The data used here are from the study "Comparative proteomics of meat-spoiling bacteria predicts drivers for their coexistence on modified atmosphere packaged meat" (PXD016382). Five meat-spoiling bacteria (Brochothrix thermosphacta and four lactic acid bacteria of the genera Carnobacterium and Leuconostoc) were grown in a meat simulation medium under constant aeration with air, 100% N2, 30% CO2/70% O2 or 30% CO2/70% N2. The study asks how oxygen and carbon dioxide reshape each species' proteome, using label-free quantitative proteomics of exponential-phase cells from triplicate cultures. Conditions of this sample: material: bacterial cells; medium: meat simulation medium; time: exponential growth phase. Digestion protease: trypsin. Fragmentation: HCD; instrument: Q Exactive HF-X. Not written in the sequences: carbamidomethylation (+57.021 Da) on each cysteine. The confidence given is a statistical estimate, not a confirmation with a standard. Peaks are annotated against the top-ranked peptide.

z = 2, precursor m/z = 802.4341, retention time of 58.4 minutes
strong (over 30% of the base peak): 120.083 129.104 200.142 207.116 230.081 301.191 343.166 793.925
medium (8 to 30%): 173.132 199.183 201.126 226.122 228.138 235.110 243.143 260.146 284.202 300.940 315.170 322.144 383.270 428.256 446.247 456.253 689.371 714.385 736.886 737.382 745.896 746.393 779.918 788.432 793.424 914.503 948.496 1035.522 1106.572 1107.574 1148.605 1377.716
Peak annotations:
120.08	immonium F
129.10	y1-18
199.18	a2
226.12	y2-18
315.17	internal NIS
322.14	internal SFS
343.17	internal LDN
428.26	a4
456.25	b4
714.39	y6
736.89	y13-18^2+
737.38	y13-17^2+
745.90	y13^2+
746.39	y13^2+ iso1
793.42	precursor-18^2+
793.93	precursor-17^2+
948.50	y8
1035.52	y9
1148.61	y10
Putative peptide: ILDNISFSLNKDD[Dehydrated]K
Confidence in the match: doubtful, 25%
Next best: ILDNISFSLNKD[Dehydrated]DK (doubtful, 5%)
Measured neutral mass: 1602.854 Da